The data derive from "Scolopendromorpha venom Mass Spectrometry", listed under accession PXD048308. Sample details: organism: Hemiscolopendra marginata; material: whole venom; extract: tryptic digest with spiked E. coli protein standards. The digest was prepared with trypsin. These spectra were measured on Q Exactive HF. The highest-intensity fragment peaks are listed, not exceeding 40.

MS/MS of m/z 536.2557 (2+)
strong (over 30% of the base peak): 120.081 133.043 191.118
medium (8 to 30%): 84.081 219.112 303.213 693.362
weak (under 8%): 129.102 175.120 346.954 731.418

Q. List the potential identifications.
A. FAC[Carbamidomethyl]GGFEKR - high

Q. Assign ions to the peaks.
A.
m/z 175.120: y1
m/z 303.213: y2
m/z 693.362: y6
m/z 219.112: b2
m/z 191.118: a2
m/z 84.081: immonium K-NH3
m/z 120.081: immonium F
m/z 133.043: immonium C(cam)

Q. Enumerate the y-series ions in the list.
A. y1, y2 and y6.

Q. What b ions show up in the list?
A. b2.

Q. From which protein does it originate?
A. Neprilysin (A0A646QID6, Hemiscolopendra marginata), residues 68 to 76.